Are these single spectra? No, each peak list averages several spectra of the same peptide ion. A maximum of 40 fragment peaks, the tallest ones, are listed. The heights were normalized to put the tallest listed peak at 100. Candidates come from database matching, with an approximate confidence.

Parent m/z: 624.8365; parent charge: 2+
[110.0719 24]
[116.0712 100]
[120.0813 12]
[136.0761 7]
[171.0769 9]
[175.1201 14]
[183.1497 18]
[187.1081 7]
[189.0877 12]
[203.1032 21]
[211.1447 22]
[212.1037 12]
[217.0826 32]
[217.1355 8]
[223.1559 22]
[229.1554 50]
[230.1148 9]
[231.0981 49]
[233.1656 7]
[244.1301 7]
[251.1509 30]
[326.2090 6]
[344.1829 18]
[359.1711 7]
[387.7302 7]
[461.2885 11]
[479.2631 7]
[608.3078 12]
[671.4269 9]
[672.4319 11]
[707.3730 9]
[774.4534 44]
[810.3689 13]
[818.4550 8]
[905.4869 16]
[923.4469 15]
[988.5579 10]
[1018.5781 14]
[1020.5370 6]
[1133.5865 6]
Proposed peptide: TEIMPFLLER - highly likely, 90%
Modifications: none
Monoisotopic mass: 1247.6584 Da
Intensity explained: 28%
Bond coverage: 4 of 9
Peak annotations: imm F at 120.08 | y1 at 175.12 | a2 at 203.10 | b2 at 231.10 | b3 at 344.18 | y6(2+) at 387.73 | y6 at 774.45 | y7 at 905.49 | y8 at 1018.58

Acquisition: Organism: Escherichia coli. Ions fragmented via HCD.